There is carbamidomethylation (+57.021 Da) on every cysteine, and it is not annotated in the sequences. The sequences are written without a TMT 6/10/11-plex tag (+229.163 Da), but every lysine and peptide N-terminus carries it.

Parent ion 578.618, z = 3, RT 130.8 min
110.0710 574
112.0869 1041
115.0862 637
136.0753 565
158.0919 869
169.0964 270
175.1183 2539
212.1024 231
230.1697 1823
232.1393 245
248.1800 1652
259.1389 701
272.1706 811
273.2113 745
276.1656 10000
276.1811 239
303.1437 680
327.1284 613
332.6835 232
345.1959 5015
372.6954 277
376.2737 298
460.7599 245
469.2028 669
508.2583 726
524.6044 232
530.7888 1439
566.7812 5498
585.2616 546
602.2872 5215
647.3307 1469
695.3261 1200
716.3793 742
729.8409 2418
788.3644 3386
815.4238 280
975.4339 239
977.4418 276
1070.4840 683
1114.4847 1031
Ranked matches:
1) N(deam)YRPAANDPNDTR (confidence 99%)
Mods: deamidation on N1
Formula: C69[13C]4H113N22[15N]O26
Intensity explained: 76%
Bond coverage: 6 of 12
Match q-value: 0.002
Labelled peaks: 175.1183 -> y1; 276.1656 -> y2; 602.2872 -> y5; 1070.4840 -> y10; 695.3261 -> y12^2+; 345.1959 -> b1; 508.2583 -> b2; 332.6835 -> b3^2+; 566.7812 -> b8^2+; 729.8409 -> b11^2+; 158.0919 -> y1-NH3; 259.1389 -> y2-NH3; 585.2616 -> y5-NH3; 647.3307 -> b3-NH3; 372.6954 -> b4-NH3^2+; 815.4238 -> b5-NH3; 169.0964 -> internal-PA; 212.1024 -> internal-PN; 327.1284 -> internal-NDP; 469.2028 -> internal-PAAND; 112.0869 -> imm(R-NH3); 136.0753 -> imm(Y); 230.1697 -> tag ion

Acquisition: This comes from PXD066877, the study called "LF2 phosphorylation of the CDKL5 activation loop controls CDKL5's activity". Species sampled: Chlamydomonas reinhardtii. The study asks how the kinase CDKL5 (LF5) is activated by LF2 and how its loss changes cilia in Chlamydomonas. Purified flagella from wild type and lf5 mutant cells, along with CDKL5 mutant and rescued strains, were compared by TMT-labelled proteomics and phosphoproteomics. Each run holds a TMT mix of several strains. The sample: method: TMT 6-plex, Q Exactive Plus. The digest was prepared with trypsin. Fragmentation | HCD.